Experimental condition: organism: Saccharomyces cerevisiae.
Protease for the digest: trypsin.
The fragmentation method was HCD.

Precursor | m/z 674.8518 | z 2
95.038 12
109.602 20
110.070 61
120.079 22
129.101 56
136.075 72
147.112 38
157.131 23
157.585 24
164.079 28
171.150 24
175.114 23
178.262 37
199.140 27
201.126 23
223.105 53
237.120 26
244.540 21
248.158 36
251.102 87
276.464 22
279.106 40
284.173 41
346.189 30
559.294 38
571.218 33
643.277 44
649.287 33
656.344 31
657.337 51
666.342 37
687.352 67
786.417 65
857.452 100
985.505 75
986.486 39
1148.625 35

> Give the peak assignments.
346.189 -> y3+, 559.294 -> y5+, 687.352 -> y6+, 786.417 -> y7+, 857.452 -> y8+, 985.505 -> y9+, 251.102 -> b2+, 986.486 -> b9-NH3+, 223.105 -> a2+, 666.342 -> precursor-NH3++, 136.075 -> Imm-Y

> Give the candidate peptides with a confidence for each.
SYIQAVQNVGNR
Conf.: confident